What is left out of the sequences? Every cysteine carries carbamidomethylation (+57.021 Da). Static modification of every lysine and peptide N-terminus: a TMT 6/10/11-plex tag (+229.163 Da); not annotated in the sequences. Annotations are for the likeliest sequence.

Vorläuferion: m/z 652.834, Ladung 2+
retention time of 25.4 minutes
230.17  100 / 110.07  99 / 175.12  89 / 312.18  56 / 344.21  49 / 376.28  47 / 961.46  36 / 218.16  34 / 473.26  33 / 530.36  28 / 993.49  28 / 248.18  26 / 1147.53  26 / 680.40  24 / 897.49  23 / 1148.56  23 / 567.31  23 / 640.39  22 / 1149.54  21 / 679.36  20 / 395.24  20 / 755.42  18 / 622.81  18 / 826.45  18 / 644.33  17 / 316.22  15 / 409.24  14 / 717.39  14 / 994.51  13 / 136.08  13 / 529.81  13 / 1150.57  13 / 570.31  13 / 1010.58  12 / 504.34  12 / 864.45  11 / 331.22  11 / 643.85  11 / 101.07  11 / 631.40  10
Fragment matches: y1 +R (175.12); y2 +H (312.18); y7 (961.46); b1 +N (344.21); b3 +PE (570.31); b5 +FF (864.45); b6 +E (993.49); a1 (316.22); p-NH3++ (644.33); H immonium (110.07); intact tag (230.17)
Peptide matches:
#1 NPEFFEHR: secure
Monoisotopic mass: 1303.6512 Da; Backbone bonds with an ion: 5 of 7; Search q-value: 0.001; Order not fixed by the main ion series: P2-E3

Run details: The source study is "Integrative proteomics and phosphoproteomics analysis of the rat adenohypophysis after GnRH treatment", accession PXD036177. The sample was prepared from Rattus norvegicus. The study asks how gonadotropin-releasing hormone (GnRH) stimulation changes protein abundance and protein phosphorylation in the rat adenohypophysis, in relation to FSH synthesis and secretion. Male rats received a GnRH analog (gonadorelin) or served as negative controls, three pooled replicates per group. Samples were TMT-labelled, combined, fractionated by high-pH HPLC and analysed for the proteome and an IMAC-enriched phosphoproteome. Sample conditions: material: adenohypophysis; multiplexed conditions: negative control and GnRH (gonadorelin) treated. Peptides were produced with trypsin as the protease. Acquisition details: instrument Q Exactive HF, fragmentation HCD.